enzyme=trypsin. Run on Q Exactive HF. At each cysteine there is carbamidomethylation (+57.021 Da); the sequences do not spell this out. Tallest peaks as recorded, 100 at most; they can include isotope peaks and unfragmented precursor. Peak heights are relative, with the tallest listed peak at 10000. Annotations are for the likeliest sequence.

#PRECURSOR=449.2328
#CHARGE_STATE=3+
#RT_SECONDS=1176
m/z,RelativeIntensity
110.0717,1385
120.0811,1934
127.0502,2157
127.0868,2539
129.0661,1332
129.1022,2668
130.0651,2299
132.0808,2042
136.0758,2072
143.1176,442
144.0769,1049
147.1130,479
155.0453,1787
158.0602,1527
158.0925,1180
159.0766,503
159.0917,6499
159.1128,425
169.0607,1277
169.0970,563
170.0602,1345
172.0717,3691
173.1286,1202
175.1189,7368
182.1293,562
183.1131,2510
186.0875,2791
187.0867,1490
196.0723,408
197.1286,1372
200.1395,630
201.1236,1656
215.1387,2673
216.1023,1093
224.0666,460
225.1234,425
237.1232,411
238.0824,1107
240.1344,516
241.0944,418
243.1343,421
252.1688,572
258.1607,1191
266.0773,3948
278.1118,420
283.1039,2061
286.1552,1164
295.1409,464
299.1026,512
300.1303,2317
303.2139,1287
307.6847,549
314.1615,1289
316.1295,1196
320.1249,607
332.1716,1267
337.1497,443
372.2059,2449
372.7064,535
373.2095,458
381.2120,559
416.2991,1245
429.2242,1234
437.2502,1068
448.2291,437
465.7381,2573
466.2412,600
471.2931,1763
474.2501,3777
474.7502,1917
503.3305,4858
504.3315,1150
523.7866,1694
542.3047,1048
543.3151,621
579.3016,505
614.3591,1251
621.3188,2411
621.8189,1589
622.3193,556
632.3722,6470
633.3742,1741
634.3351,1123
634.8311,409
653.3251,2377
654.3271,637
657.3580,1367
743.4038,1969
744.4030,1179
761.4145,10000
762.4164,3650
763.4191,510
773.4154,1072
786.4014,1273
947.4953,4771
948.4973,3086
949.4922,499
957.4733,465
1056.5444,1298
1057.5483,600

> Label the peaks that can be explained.
y6	761.4145
y1	175.1189
imm. W	159.0917
y5	632.3722
y4	503.3305
y7	947.4953
y7 2+	474.2501
b2	172.0717
y6 13C	762.4164
y7 13C	948.4973
internal-GQ	186.0875
y7-NH3 2+	465.7381
internal-SL-H2O	183.1131
y6-H2O 2+	372.2059
b3	300.1303
b3-NH3	283.1039
y6-H2O	743.4038
y7 2+ 13C	474.7502
b2-NH3	155.0453
y5 13C	633.3742
y8 2+	523.7866
internal-SL	201.1236
y2	303.2139
y5-H2O	614.3591
y3	416.2991
internal-SL-CO	173.1286
internal-WE	316.1295
internal-VW-CO	258.1607
y1-NH3	158.0925
y6-H2O 13C	744.4030
internal-VW	286.1552
y4 13C	504.3315
a2	144.0769
y3-NH3 2+	200.1395
y7-NH3 2+ 13C	466.2412
y4 2+	252.1688
y6 2+	381.2120
y5-H2O 2+	307.6847
y6-H2O 2+ 13C	372.7064
y6 13C2	763.4191
y9-NH3 2+	579.3016
y7 13C2	949.4922
y6-H2O 2+ 13C2	373.2095

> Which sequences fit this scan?
NGQVWEESLKR
ID confidence: almost certain, 99%